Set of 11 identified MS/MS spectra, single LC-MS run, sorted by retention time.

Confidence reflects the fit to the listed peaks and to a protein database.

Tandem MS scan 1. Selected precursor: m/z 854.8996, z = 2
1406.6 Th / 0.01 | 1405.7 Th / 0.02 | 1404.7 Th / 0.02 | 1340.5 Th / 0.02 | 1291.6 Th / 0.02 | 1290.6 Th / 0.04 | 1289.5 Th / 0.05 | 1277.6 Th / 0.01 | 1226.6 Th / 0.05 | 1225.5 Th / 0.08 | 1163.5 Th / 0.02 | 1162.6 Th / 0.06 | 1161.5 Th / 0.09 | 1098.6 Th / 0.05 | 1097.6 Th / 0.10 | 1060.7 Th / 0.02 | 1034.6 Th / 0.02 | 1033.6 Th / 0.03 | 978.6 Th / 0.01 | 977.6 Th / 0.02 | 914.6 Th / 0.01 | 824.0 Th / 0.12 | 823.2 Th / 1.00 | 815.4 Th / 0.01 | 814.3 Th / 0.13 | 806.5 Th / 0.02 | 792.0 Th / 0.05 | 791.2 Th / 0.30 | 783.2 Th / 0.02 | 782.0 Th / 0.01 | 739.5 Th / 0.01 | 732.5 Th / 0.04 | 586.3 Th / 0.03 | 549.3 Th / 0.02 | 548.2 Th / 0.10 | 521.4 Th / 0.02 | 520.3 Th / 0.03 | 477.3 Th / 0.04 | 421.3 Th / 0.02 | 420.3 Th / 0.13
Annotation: y5 = 586.3, y10 = 1161.5, y12 = 1289.5, b1 = 420.3, b2 = 477.3, b3 = 548.2, b5 = 732.5, a3 = 520.3, b1 iso1 = 421.3, b3 iso1 = 549.3, y10 iso1 = 1162.6, y12 iso1 = 1290.6
Leading candidate: (itraq8)-DGAPSPM(ox)M(ox)PNEAR
Confidence: 0.90
Elemental formula: C62[13C]7H113N20[15N]O25S2 | Theoretical neutral mass: 1707.7863 Da | Share of listed intensity explained: 23%

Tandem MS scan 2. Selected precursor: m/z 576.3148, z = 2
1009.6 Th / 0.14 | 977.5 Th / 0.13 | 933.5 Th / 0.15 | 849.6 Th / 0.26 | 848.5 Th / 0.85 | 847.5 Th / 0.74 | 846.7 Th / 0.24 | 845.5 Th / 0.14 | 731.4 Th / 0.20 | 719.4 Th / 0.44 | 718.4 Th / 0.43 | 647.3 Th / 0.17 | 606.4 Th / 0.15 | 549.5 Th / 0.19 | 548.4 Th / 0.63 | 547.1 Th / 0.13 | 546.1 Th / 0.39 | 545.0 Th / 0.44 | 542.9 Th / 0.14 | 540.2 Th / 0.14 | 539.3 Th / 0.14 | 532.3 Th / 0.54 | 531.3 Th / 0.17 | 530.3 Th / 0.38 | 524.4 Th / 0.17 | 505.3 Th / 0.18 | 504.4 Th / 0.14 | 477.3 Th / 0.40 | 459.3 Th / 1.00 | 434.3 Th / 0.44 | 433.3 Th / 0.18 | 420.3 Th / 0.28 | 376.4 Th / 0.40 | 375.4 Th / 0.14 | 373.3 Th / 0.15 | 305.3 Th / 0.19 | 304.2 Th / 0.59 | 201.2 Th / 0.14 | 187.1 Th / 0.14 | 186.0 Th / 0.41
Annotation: y2 = 304.2, y3 = 433.3, y5 = 647.3, y6 = 718.4, b1 = 434.3, b2 = 505.3, b3 = 606.4, b4 = 719.4, b5 = 848.5, b6 = 977.5, a2 = 477.3, b5 iso1 = 849.6
Leading candidate: (itraq8)-EATIEER
Confidence: 0.99
Elemental formula: C41[13C]7H82N13[15N]O18 | Theoretical neutral mass: 1150.6137 Da | Share of listed intensity explained: 34%

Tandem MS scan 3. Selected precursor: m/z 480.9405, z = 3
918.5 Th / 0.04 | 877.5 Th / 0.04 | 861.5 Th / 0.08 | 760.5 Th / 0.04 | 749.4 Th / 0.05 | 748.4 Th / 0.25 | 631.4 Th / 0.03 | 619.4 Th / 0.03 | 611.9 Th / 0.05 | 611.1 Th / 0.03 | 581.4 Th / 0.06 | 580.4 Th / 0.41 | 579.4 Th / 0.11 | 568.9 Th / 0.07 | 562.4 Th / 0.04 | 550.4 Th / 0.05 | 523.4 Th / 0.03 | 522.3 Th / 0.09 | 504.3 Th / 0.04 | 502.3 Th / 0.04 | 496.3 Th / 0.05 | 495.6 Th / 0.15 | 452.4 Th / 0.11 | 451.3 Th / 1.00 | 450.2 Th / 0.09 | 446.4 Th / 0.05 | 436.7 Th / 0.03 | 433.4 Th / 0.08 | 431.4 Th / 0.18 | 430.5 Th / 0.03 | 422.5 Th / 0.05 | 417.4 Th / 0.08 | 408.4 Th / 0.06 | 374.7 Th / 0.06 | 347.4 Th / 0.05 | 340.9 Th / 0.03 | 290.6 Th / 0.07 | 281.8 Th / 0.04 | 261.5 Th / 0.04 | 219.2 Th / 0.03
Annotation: y1 = 451.3, y2 = 580.4, y3++ = 347.4, b2 = 504.3, b3 = 619.4, b4 = 748.4, b5 = 861.5, b5++ = 431.4, y2-H2O = 562.4, b6++ or y6-H2O++ = 495.6, y1 iso1 = 452.4, y2 iso1 = 581.4, b4 iso1 = 749.4
Leading candidate: (itraq8)-QADEIEK(itraq8)
Confidence: 0.99
Elemental formula: C48[13C]14H105N15[15N]2O21 | Theoretical neutral mass: 1439.8081 Da | Share of listed intensity explained: 63%

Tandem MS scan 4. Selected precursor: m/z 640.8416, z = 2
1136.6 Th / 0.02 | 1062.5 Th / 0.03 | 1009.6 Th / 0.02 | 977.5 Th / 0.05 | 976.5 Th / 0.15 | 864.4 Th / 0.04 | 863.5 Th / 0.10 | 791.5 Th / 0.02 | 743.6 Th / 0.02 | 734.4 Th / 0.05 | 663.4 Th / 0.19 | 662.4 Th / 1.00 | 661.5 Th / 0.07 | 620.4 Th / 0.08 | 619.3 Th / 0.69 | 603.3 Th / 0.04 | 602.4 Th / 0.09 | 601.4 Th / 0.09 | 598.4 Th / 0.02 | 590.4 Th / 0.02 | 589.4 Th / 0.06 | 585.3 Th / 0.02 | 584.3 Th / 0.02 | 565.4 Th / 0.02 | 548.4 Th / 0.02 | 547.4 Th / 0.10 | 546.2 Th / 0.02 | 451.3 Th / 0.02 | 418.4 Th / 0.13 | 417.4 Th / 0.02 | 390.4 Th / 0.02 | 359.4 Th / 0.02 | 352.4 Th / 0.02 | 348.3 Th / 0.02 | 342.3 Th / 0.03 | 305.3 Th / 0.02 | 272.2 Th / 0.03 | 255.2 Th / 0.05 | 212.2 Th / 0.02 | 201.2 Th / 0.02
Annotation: y2 = 272.2, y5 = 619.3, y6 = 734.4, y7 = 863.5, b1 = 418.4, b2 = 547.4, b3 = 662.4, b6 = 1009.6, y2-NH3 = 255.2, y3-NH3 = 342.3, y5-H2O = 601.4, y5-NH3 = 602.4, a1 = 390.4, b2 iso1 = 548.4, y5-NH3 iso1 = 603.3, y5 iso1 = 620.4, b3 iso1 = 663.4, y7 iso1 = 864.4
Leading candidate: (itraq8)-IEDPYSPR
Confidence: 0.99
Elemental formula: C50[13C]7H89N14[15N]O18 | Theoretical neutral mass: 1279.6715 Da | Share of listed intensity explained: 80%

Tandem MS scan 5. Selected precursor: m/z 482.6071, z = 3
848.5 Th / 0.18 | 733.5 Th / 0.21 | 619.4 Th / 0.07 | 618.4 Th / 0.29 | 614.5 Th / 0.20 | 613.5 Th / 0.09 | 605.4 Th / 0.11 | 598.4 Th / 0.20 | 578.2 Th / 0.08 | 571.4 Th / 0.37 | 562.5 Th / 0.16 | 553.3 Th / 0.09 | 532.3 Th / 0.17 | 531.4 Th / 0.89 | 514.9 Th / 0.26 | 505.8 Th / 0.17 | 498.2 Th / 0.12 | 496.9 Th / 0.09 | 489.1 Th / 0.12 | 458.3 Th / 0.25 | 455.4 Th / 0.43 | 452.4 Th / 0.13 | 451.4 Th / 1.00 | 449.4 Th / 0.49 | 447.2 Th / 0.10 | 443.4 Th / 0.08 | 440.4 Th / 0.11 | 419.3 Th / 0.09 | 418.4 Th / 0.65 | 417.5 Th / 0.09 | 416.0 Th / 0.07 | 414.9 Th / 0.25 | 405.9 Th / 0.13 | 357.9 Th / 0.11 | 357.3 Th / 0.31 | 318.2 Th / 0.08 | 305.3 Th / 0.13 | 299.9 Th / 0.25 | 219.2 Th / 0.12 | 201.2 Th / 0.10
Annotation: y1 = 451.4, y2 = 598.4, y2++ = 299.9, y3++ = 357.3, y4++ = 414.9, y5++ = 458.3, y6++ = 514.9, b1 = 418.4, b2 = 531.4, b3 = 618.4, b4 = 733.5, b5 = 848.5, y4-H2O++ = 405.9, y5-H2O++ = 449.4, b1 iso1 = 419.3, y1 iso1 = 452.4, b2 iso1 = 532.3, b3 iso1 = 619.4
Leading candidate: (itraq8)-LLSDDM(ox)K(itraq8)
Confidence: 0.99
Elemental formula: C48[13C]14H108N14[15N]2O20S | Theoretical neutral mass: 1444.8057 Da | Share of listed intensity explained: 66%

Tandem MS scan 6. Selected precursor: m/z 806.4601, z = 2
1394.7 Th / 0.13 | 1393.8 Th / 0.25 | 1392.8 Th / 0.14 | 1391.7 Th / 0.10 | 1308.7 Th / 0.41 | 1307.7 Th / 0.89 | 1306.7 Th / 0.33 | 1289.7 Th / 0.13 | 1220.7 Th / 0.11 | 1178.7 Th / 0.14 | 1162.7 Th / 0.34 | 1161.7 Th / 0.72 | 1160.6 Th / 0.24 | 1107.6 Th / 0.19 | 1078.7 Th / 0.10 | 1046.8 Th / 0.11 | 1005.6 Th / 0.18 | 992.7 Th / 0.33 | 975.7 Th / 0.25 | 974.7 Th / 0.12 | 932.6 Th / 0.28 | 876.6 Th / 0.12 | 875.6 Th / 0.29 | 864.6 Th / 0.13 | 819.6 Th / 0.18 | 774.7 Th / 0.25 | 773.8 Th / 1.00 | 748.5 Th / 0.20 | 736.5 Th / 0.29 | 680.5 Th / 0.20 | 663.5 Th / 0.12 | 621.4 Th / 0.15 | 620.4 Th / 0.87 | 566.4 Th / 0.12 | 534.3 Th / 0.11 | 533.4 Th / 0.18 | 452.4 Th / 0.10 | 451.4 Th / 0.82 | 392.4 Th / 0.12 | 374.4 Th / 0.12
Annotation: y1 = 451.4, y2 = 566.4, y3 = 680.5, y5 = 864.6, y6 = 992.7, y7 = 1107.6, y8 = 1220.7, b1 = 392.4, b3 = 620.4, b4 = 748.5, b5 = 819.6, b6 = 932.6, b7 = 1046.8, b8 = 1161.7, y3-NH3 = 663.5, y6-H2O = 974.7, y6-NH3 = 975.7, y1 iso1 = 452.4, b3 iso1 = 621.4, b8 iso1 = 1162.7
Leading candidate: (itraq8)-SLDQAINDK(itraq8)
Confidence: 0.99
Elemental formula: C55[13C]14H118N18[15N]2O23 | Theoretical neutral mass: 1610.9089 Da | Share of listed intensity explained: 50%

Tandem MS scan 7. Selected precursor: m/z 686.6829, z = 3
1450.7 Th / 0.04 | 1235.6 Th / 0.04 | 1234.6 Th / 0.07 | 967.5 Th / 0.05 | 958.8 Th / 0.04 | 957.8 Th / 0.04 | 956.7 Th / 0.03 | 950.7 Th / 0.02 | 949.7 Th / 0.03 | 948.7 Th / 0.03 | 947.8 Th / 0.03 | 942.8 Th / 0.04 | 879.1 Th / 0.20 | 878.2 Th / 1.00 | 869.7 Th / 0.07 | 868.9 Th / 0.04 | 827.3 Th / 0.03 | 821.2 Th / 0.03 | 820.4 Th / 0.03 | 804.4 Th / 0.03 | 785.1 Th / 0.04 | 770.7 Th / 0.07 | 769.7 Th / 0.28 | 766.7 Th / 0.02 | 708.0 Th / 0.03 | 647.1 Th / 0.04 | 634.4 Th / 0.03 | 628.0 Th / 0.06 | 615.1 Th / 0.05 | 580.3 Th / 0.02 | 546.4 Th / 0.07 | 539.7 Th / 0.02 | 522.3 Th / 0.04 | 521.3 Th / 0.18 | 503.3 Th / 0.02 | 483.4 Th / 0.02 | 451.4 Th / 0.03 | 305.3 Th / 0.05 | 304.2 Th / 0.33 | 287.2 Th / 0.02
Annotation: y2 = 304.2, y7 = 804.4, y8 = 967.5, y13++ = 769.7, y14++ = 827.3, b2 = 521.3, b3 = 634.4, b7++ = 546.4, b8++ = 628.0, b11++ = 785.1, b12++ = 820.4, b13++ = 878.2, b14++ = 942.8, y2-NH3 = 287.2, b2-H2O = 503.3, b2 iso1 = 522.3
Leading candidate: (itraq8)-TDIARTEYLSNADER
Confidence: 0.99
Elemental formula: C79[13C]7H140N25[15N]O32 | Theoretical neutral mass: 2057.0332 Da | Share of listed intensity explained: 68%

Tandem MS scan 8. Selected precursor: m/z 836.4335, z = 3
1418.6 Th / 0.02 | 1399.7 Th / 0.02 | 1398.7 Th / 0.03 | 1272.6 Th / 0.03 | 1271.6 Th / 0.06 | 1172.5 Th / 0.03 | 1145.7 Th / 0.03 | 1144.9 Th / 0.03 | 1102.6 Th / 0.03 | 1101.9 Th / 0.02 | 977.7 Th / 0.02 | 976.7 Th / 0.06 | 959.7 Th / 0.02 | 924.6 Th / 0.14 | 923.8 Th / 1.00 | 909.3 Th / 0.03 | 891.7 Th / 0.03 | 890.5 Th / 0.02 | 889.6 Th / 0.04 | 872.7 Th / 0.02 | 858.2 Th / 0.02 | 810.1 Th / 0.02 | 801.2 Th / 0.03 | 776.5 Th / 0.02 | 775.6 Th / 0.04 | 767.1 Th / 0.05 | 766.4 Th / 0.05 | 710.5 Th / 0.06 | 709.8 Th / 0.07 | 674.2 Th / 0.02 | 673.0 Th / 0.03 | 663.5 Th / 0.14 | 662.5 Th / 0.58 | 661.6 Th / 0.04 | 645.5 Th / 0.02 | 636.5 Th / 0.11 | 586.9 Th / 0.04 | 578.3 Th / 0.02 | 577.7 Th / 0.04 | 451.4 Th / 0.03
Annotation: y1 = 451.4, y3 = 662.5, y4 = 775.6, y5 = 889.6, y6 = 976.7, b7 = 1172.5, b8 = 1271.6, b8++ = 636.5, b9 = 1418.6, b9++ = 709.8, b10++ = 766.4, b11++ = 810.1, b13++ = 923.8, y6-NH3 = 959.7, y3 iso1 = 663.5, y4 iso1 = 776.5, y6 iso1 = 977.7, b8 iso1 = 1272.6
Leading candidate: (itraq8)-EM(ox)EEM(ox)SVVFISNLPNK(itraq8)
Confidence: 0.99
Elemental formula: C95[13C]14H179N25[15N]2O35S2 | Theoretical neutral mass: 2506.2909 Da | Share of listed intensity explained: 75%

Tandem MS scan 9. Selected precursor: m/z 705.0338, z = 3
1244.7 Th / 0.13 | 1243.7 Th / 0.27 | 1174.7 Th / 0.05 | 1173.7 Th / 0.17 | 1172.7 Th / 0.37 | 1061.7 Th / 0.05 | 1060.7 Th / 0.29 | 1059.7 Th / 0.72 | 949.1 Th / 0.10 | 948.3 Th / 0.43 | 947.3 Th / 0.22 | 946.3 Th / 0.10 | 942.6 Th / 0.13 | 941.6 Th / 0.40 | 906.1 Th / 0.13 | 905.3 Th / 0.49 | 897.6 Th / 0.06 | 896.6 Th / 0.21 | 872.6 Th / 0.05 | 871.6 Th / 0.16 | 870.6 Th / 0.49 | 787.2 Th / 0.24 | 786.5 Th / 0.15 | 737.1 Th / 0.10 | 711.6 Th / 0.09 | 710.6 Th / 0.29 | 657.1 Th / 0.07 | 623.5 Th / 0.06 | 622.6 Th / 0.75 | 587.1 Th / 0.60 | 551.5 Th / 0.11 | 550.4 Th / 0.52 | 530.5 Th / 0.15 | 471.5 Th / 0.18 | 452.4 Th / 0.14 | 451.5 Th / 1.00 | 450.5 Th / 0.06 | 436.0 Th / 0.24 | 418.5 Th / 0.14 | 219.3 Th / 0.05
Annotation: y1 = 451.5, y2 = 550.4, y3 = 710.6, y4 = 870.6, y4++ = 436.0, y5 = 941.6, y5++ = 471.5, b1 = 418.5, b5 = 896.6, b6 = 1059.7, b6++ = 530.5, b7 = 1172.7, b7++ = 587.1, b8 = 1243.7, b8++ = 622.6, y1 iso1 = 452.4, y2 iso1 = 551.5, y3 iso1 = 711.6, y4 iso1 = 871.6, b5 iso1 = 897.6, y5 iso1 = 942.6, b6 iso1 = 1060.7, b7 iso1 = 1173.7, b8 iso1 = 1244.7
Leading candidate: (itraq8)-ITFDDYIAC(cam)C(cam)VK(itraq8)
Confidence: 0.99
Elemental formula: C80[13C]14H149N21[15N]2O27S2 | Theoretical neutral mass: 2112.0845 Da | Share of listed intensity explained: 76%

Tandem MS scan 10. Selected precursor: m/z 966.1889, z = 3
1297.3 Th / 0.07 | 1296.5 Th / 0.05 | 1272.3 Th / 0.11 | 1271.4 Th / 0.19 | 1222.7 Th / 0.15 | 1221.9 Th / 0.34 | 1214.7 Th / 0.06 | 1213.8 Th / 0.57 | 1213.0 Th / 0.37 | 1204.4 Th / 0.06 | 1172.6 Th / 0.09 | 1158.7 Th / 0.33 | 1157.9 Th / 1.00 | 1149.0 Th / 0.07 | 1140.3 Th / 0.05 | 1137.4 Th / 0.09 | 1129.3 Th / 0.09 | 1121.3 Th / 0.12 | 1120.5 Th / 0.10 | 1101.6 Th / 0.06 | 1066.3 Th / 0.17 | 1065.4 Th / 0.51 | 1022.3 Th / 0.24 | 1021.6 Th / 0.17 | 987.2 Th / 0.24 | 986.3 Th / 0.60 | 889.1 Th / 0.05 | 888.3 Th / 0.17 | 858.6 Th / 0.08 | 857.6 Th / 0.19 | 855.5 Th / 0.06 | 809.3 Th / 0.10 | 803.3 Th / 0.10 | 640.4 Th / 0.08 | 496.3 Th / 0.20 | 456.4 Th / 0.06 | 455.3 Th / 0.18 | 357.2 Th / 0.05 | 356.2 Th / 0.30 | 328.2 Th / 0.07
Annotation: y4 = 496.3, y7 = 857.6, y9 = 1101.6, y10 = 1172.6, y11++ = 803.3, y13++ = 888.3, y15++ = 986.3, y16++ = 1021.6, y17++ = 1065.4, y18++ = 1129.3, y19++ = 1157.9, y20++ = 1221.9, y21++ = 1271.4, b3 = 356.2, b4 = 455.3, b6 = 640.4, b8 = 855.5, a3 = 328.2, b3 iso1 = 357.2, b4 iso1 = 456.4, y7 iso1 = 858.6
Leading candidate: (ac)-AELVQGQSAPVGLK(itraq8)AEDFVDALHR
Confidence: 0.99
Elemental formula: C121[13C]7H206N35[15N]O40 | Theoretical neutral mass: 2895.5397 Da | Share of listed intensity explained: 61%

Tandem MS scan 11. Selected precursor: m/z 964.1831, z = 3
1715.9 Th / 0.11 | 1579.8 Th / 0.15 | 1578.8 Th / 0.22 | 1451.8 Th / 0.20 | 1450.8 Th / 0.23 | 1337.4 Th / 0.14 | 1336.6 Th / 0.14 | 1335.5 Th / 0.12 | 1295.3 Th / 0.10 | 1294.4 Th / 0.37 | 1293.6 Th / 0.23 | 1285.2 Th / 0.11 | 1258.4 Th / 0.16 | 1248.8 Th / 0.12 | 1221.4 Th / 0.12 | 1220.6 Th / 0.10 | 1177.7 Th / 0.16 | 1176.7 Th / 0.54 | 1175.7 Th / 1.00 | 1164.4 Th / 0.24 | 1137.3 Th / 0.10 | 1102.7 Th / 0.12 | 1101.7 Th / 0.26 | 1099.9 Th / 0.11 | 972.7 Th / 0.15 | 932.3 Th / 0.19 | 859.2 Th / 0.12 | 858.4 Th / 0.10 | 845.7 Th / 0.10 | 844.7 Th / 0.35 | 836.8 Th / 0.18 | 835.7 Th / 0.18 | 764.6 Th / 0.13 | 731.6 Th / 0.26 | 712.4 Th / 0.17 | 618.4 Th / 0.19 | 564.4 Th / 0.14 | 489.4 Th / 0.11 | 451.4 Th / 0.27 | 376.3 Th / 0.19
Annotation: y1 = 451.4, y2 = 564.4, y4 = 764.6, y5 = 835.7, y8 = 1175.7, y17++ = 1137.3, y19++ = 1258.4, b1 = 376.3, b2 = 489.4, b3 = 618.4, b4 = 731.6, b5 = 844.7, b6 = 972.7, b7 = 1101.7, b8 = 1248.8, b10 = 1450.8, b11 = 1578.8, b12 = 1715.9, b12++ = 858.4, b17++ = 1099.9, b18++ = 1164.4, b19++ = 1220.6, b5 iso1 = 845.7, b7 iso1 = 1102.7, y8 iso1 = 1176.7, b10 iso1 = 1451.8, b11 iso1 = 1579.8
Leading candidate: (itraq8)-AIELLQEFSDQHPENAAEIK(itraq8)
Confidence: 0.99
Elemental formula: C114[13C]14H204N32[15N]2O41 | Theoretical neutral mass: 2889.5334 Da | Share of listed intensity explained: 73%

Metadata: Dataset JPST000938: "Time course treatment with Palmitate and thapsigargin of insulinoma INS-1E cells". Material from Rattus rattus was analysed. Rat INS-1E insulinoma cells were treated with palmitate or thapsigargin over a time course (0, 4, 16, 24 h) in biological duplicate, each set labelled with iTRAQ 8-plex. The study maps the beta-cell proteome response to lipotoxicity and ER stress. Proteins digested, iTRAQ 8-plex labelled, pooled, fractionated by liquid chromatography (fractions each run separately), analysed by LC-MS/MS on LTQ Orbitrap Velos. Sample details: material: INS-1E insulinoma cells; strain: INS-1E. The digesting enzyme was trypsin. Data were collected with CID fragmentation on LTQ Orbitrap Velos. Fragment masses are of low resolution, good to about 0.5 m/z.